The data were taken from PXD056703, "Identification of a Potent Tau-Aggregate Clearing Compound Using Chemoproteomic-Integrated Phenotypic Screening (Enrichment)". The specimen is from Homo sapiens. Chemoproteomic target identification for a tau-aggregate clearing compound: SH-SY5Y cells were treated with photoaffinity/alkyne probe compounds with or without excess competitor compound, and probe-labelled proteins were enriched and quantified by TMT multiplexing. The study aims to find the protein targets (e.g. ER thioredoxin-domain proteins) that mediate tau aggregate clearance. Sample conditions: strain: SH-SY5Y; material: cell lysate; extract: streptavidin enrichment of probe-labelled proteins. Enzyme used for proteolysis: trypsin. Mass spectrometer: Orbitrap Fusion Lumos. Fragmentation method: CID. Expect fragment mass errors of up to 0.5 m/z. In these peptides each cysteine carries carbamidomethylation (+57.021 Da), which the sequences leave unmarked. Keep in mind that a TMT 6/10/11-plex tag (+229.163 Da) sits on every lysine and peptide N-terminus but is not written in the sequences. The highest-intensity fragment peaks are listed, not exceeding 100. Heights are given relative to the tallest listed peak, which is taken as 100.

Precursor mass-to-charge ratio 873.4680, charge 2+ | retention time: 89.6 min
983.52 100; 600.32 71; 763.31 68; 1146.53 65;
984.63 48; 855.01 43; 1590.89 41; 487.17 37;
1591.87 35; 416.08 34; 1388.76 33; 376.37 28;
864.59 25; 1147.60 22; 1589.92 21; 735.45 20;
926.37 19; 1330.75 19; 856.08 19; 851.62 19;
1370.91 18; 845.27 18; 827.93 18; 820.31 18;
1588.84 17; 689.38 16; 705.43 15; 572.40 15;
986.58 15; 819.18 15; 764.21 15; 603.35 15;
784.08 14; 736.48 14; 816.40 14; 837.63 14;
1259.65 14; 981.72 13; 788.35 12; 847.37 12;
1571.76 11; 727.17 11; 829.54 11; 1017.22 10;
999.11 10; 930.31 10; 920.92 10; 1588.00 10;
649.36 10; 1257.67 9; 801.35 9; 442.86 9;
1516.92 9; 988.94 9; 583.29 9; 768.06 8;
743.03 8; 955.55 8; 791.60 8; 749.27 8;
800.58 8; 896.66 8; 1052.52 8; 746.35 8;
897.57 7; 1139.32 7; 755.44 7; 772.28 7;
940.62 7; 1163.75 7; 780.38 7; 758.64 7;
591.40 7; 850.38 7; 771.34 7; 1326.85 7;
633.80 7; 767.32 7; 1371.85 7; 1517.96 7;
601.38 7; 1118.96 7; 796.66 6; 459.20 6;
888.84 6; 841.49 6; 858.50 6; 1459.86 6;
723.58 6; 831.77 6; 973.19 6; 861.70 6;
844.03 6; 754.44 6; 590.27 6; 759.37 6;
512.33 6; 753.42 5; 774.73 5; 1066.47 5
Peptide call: GEALYGYCNLK
Probability correct: 99%
PTMs: only the fixed ones | Monoisotopic mass: 1744.9224 Da | Error: -0.5 ppm | Explained intensity: 41% | Cleavages seen: 9 of 10 | Measured neutral mass: 1744.921 Da
Annotation: 376.37 is y1; 603.35 is y3; 926.37 is y5; 983.52 is y6; 1146.53 is y7; 1259.65 is y8; 1330.75 is y9; 1459.86 is y10; 416.08 is b2; 487.17 is b3; 600.32 is b4; 820.31 is b6; 1257.67 is b9; 459.20 is a3; 572.40 is a4; 763.31 is y4 or b5; 864.59 is precursor-H2O++; 601.38 is b4 isotope; 984.63 is y6 isotope; 1147.60 is y7 isotope